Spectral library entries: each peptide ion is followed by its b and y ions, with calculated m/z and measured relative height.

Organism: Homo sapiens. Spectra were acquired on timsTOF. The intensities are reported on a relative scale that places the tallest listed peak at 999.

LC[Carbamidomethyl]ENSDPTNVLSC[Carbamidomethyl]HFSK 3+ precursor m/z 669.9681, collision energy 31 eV
274.122|402 "b2", 439.713|668 "y7^2", 517.208|967 "b4", 518.272|448 "y4", 604.240|311 "b5", 645.319|603 "y11^2"
678.303|428 "y5", 702.832|584 "y12^2", 719.266|467 "b6", 746.348|266 "y13^2", 765.335|629 "y6", 803.370|558 "y14^2"
814.346|389 "b14^2", 816.319|422 "b7", 867.891|999 "y15^2", 878.419|603 "y7", 887.880|720 "b15^2", 917.367|272 "b8"
947.907|500 "y16^2", 977.487|668 "y8", 1031.410|402 "b9", 1091.530|402 "y9", 1289.631|272 "y11"

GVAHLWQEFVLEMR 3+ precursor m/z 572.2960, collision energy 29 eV
306.159|185 "y2", 365.193|191 "b4", 396.711|245 "b7^2", 435.202|296 "y3", 461.233|313 "b8^2", 478.277|233 "b5"
548.286|999 "y4", 647.354|578 "y5", 664.357|256 "b6", 779.895|194 "y12^2", 792.415|100 "b7", 794.423|344 "y6"
921.458|452 "b8", 923.466|185 "y7", 1068.526|88 "b9", 1167.595|208 "b10"

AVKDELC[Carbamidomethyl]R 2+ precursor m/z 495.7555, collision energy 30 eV
335.150|142 "y2", 414.235|335 "b4", 448.234|362 "y3", 543.277|286 "b5", 577.276|370 "y4", 656.361|182 "b6"
692.303|999 "y5", 820.398|547 "y6", 919.467|237 "y7"

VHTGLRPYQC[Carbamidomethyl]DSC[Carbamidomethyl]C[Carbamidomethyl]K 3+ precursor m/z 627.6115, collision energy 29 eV
237.135|303 "b2", 307.143|407 "y2", 338.182|249 "b3", 381.224|389 "b7^2", 554.206|149 "y4", 669.233|339 "y5"
772.326|244 "y12^2", 822.850|999 "y13^2", 829.264|235 "y6", 867.861|253 "b14^2", 891.379|452 "y14^2"

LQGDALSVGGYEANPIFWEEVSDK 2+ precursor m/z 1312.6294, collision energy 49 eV
262.140|706 "y2", 485.235|535 "b5", 577.283|214 "y5", 598.320|663 "b6", 685.352|714 "b7", 784.420|428 "b8"
841.441|999 "b9", 892.405|385 "y7", 1039.473|535 "y8", 1375.649|428 "b14"

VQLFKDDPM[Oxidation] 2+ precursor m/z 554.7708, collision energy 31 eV
228.134|310 "b2", 263.106|475 "y2", 341.218|999 "b3", 378.133|322 "y3", 488.287|285 "b4", 493.160|140 "y4"
621.255|797 "y5", 731.409|153 "b6", 768.323|549 "y6", 846.436|301 "b7", 881.407|310 "y7", 1009.466|194 "y8"

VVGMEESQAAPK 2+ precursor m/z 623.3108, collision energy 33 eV
244.166|436 "y2", 315.203|698 "y3", 386.240|983 "y4", 387.206|309 "b4", 516.249|389 "b5", 601.330|999 "y6"
645.291|254 "b6", 730.373|611 "y7", 732.323|420 "b7", 859.416|983 "y8", 860.382|428 "b8", 931.419|626 "b9"
990.456|428 "y9", 1002.456|444 "b10", 1047.478|761 "y10", 1146.546|555 "y11"

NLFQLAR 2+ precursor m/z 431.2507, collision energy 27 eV
228.134|151 "b2", 246.156|58 "y2", 359.240|144 "y3", 375.203|226 "b3", 487.299|253 "y4", 503.261|112 "b4"
616.345|120 "b5", 634.367|999 "y5", 747.451|48 "y6"

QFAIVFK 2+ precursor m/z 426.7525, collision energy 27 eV
276.134|925 "b2", 294.181|999 "y2", 347.171|485 "b3", 393.250|602 "y3", 460.255|500 "b4", 506.334|536 "y4"
577.371|918 "y5", 724.439|272 "y6"

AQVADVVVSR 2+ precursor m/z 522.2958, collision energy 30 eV
200.103|53 "b2", 262.151|30 "y2", 299.171|132 "b3", 361.219|121 "y3", 370.208|81 "b4", 460.288|289 "y4"
485.235|32 "b5", 559.356|232 "y5", 584.304|40 "b6", 674.383|594 "y6", 683.372|53 "b7", 745.420|999 "y7"
782.441|30 "b8", 844.489|672 "y8", 869.473|77 "b9", 972.547|27 "y9"